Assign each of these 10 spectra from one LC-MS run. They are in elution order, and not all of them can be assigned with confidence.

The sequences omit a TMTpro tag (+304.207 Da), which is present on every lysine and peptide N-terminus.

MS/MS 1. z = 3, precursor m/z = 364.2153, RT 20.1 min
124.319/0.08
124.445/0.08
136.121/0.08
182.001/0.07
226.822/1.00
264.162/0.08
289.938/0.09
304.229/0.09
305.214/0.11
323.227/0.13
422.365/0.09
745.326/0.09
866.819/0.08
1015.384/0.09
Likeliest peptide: unknown

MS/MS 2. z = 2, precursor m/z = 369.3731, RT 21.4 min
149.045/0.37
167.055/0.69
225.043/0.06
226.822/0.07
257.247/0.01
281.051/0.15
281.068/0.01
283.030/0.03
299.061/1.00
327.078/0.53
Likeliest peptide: no confident match

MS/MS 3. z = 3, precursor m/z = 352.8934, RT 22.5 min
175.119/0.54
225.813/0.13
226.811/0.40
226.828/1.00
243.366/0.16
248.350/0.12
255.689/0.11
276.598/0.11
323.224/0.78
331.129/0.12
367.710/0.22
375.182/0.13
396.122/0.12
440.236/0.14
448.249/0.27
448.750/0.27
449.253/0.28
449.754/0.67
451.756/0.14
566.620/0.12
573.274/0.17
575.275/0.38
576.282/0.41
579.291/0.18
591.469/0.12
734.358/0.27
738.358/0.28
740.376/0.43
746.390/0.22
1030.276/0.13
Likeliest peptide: unknown

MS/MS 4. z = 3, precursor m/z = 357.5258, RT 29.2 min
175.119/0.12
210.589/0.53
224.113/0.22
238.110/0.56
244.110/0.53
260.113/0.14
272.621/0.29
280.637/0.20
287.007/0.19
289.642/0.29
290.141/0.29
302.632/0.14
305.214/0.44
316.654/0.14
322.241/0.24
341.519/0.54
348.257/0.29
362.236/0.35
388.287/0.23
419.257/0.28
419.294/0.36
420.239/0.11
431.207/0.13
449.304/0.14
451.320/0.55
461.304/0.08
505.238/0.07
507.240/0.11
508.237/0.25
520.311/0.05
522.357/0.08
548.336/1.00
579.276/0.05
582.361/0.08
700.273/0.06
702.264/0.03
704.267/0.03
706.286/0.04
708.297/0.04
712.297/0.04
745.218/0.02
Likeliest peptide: no confident match

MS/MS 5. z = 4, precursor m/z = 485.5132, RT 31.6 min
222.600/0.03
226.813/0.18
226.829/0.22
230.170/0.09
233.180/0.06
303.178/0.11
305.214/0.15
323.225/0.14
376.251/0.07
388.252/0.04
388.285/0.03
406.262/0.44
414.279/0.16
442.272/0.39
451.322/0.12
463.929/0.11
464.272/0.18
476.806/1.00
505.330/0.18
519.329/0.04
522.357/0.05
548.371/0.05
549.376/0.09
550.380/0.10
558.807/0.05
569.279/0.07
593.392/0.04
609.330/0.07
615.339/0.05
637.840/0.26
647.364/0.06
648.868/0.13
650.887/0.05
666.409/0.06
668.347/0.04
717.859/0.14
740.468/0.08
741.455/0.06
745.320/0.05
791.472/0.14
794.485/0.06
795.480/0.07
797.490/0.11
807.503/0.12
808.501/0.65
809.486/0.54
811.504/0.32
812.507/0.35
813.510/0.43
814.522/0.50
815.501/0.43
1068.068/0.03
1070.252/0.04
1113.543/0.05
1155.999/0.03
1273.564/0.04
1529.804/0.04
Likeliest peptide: not identified

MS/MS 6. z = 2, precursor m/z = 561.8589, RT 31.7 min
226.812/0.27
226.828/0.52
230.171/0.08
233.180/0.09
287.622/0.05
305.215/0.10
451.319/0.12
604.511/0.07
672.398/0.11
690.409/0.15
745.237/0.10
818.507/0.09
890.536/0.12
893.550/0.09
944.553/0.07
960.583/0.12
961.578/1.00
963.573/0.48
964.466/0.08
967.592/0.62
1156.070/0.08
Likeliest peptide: none found

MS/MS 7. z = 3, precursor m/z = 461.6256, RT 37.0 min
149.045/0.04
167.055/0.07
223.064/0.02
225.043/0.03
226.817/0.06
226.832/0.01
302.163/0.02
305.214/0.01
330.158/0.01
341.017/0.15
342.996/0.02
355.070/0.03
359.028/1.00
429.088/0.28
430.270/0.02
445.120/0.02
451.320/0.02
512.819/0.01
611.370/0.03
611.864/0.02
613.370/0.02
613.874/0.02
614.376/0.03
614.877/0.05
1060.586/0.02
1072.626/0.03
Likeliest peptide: TADKIAR - speculative
Peak labels: b4 2+ (512.819), intact tag (305.214)

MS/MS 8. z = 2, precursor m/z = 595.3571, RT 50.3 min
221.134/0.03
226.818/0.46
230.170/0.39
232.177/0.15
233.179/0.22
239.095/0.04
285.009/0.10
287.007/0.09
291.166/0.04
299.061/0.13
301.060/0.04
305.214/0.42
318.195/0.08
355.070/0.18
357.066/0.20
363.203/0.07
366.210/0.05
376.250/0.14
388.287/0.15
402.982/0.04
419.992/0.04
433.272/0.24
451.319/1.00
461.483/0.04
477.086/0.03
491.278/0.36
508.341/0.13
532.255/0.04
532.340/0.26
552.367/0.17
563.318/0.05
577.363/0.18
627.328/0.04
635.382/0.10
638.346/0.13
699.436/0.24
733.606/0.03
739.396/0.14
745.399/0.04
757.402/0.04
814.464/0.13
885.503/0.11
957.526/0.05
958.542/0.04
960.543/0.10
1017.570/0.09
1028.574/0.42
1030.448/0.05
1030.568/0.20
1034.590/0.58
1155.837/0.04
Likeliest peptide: none found

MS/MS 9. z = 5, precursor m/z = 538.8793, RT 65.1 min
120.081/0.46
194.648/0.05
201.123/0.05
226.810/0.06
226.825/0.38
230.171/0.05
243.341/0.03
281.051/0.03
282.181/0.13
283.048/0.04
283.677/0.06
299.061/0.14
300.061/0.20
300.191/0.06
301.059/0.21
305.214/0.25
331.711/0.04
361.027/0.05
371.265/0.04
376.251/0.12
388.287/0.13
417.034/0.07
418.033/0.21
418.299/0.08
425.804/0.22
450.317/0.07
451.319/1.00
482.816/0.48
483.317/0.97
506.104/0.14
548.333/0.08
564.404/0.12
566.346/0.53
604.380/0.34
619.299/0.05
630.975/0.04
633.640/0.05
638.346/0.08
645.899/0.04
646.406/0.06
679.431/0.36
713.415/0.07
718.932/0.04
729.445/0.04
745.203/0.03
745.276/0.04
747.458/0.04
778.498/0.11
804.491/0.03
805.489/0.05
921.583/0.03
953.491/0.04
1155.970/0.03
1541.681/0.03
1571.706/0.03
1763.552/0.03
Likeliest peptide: unidentified

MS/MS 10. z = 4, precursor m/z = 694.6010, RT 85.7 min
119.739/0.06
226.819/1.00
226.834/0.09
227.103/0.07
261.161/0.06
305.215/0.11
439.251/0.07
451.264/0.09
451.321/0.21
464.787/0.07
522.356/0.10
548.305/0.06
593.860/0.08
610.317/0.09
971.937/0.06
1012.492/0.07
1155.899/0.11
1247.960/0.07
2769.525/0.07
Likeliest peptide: unassigned

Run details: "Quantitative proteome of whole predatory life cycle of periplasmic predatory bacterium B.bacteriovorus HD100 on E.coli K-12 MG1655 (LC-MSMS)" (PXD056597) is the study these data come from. The origin of the sample is Bdellovibrio bacteriovorus HD100. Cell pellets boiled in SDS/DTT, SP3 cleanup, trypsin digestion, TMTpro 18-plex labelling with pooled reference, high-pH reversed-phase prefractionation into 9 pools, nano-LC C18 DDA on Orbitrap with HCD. Conditions of this sample: strain: HD100 and K-12 MG1655; material: cell pellet; genotype: wild type; medium: Ca/HEPES buffer. The peptides come from proteins digested with trypsin. Data acquired on Orbitrap Fusion Lumos.